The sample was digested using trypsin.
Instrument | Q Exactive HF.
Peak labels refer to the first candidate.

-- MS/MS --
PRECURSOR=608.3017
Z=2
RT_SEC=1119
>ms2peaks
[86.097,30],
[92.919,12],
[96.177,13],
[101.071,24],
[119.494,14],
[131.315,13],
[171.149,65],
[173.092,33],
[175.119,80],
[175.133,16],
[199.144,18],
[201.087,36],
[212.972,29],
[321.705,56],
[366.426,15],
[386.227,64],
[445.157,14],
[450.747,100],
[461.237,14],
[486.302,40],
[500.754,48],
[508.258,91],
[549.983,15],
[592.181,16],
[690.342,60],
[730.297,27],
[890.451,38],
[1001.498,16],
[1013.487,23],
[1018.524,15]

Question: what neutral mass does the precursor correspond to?
Mass (neutral) 1214.589 Da, computed as (m/z − 1.00728) × 2.

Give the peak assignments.
86.097: imm(L/I) | 173.092: a2 | 175.119: y1 | 201.087: b2 | 321.705: y5^2+ | 386.227: y6^2+ | 445.157: b4 | 450.747: y7^2+ | 486.302: y4 | 508.258: y8^2+ | 730.297: b6

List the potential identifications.
AEDEERPTLR
Probability: 0.99

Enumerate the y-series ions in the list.
y1, y4, y5, y6, y7 and y8.

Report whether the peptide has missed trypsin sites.
None were missed.